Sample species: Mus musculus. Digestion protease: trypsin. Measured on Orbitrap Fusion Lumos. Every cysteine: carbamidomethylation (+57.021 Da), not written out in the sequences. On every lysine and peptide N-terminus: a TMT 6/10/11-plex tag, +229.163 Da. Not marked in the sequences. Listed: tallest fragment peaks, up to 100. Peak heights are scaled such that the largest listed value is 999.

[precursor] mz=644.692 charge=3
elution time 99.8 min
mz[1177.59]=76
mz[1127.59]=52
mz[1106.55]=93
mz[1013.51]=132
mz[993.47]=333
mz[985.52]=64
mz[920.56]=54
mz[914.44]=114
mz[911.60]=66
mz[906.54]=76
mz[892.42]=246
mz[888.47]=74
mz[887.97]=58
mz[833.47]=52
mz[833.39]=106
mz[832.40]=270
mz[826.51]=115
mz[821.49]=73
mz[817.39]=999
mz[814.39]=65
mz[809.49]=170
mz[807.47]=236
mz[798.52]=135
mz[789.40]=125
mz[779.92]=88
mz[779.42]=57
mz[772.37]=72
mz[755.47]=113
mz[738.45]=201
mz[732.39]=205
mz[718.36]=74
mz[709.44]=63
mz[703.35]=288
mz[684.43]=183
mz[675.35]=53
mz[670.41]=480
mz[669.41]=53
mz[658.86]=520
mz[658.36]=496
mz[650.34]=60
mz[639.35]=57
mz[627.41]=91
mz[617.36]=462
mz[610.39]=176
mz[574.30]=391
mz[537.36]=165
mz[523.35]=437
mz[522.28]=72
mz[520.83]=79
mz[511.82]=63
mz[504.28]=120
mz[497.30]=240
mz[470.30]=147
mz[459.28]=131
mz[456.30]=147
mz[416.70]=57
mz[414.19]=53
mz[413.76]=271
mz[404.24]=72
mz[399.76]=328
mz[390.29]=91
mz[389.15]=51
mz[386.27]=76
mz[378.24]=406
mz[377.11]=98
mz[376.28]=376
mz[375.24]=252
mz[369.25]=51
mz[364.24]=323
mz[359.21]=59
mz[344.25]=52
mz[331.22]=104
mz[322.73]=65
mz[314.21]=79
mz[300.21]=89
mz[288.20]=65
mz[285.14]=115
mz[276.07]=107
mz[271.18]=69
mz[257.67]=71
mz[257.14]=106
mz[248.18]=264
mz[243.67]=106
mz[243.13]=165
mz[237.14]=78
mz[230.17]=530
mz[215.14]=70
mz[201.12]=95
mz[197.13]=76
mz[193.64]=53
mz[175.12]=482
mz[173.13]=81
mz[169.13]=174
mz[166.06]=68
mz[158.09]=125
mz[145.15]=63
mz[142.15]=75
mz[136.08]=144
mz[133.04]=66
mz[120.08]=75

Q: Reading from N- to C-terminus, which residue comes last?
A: The residue is arginine (R).

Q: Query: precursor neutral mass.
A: 1931.054 Da; that is (m/z − 1.00728) times 3.

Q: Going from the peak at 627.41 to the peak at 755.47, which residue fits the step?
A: Spacing 128.06 -> glutamine (Q), residue mass 128.06.

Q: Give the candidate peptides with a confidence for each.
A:
- RQLQALTCDLESLR, 99%

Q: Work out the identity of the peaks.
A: y1 = 175.12 | y2 = 288.20 | y3 = 375.24 | y4 = 504.28 | y5 = 617.36 | y6 = 732.39 | y7 = 892.42 | y8 = 993.47 | y9 = 1106.55 | y10 = 1177.59 | b1 = 386.27 | b1(2+) = 193.64 | b2(2+) = 257.67 | b3 = 627.41 | b3(2+) = 314.21 | b4 = 755.47 | b4(2+) = 378.24 | b5 = 826.51 | b5(2+) = 413.76 | b6(2+) = 470.30 | b7(2+) = 520.83 | b9(2+) = 658.36 | b11(2+) = 779.42 | y1-NH3 = 158.09 | y2-NH3 = 271.18 | b2-NH3 = 497.30 | b3-NH3 = 610.39 | b4-NH3 = 738.45 | b5-NH3 = 809.49 | b7-H2O(2+) = 511.82 | a5 = 798.52 | int. TCD = 377.11 | int. CDL = 389.15 | Imm-C(cam) = 133.04 | tag ion = 230.17 | b9(2+) isotope = 658.86 | b11(2+) isotope = 779.92